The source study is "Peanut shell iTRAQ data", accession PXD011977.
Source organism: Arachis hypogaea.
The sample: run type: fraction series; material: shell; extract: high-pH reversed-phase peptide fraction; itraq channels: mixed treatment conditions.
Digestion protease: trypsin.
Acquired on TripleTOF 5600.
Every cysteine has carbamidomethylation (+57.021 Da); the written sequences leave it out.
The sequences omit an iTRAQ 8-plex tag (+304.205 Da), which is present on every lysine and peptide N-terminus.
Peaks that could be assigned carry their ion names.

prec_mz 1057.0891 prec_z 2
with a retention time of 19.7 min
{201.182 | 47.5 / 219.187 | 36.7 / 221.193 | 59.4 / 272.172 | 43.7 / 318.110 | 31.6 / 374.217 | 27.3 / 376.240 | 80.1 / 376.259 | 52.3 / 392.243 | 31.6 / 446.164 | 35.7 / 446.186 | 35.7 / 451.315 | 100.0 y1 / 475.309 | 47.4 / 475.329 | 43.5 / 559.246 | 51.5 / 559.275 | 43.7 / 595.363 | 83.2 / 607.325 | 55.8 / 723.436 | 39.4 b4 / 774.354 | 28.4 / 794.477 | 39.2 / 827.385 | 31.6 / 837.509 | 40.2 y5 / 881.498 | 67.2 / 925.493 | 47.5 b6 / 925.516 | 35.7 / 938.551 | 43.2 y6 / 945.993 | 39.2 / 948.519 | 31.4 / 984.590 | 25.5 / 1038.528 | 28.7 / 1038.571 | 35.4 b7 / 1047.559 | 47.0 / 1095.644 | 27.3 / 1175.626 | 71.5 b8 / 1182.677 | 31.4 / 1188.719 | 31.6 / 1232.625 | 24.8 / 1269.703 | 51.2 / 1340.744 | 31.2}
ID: AVTFSDLHTESGLK
How sure: high, 90%
Not ruled out: n/a
Modified residues: only the fixed ones
Precursor mass error: -1.9 ppm
Share of listed intensity explained: 22%
Cleavages seen: 6 of 13
Protein: Translation elongation factor EF1B beta/delta subunit guanine nucleotide exchange domain-containing protein (Ahy_B03g068326, A0A445A9D0)
Location: 2-15
Organism: Arachis hypogaea
Observed mass: 2112.164 Da
Residues whose order the peaks leave open: A1-F4, S5-D6, E10-L13